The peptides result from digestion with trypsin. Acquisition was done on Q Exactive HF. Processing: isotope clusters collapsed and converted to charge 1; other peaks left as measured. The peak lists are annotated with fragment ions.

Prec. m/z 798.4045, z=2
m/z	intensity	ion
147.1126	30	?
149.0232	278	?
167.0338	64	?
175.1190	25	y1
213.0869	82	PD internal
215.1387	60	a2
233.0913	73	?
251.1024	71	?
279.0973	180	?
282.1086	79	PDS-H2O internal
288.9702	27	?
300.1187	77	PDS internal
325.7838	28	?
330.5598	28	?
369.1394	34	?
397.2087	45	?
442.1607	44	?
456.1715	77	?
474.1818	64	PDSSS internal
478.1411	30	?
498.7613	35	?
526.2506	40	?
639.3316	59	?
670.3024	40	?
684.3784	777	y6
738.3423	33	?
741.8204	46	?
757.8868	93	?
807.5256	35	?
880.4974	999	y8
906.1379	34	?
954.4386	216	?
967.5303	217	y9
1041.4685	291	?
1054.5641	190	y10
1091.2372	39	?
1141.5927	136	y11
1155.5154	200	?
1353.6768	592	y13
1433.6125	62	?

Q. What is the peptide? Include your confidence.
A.
#1 ELPDSSSPVPANNIR (99%)

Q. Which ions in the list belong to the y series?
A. y1, y6, y8, y9, y10, y11 and y13.

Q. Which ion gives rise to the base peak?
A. m/z 880.4974 corresponds to y8, i.e. the last 8 residues (PVPANNIR), charge 1+.

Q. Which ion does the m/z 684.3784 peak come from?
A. It is y6 at m/z 684.3784: the last 6 residues (PANNIR), charge 1+.

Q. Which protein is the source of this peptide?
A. Poly(A) polymerase gamma (Papolg, Q6PCL9), residues 713 to 727.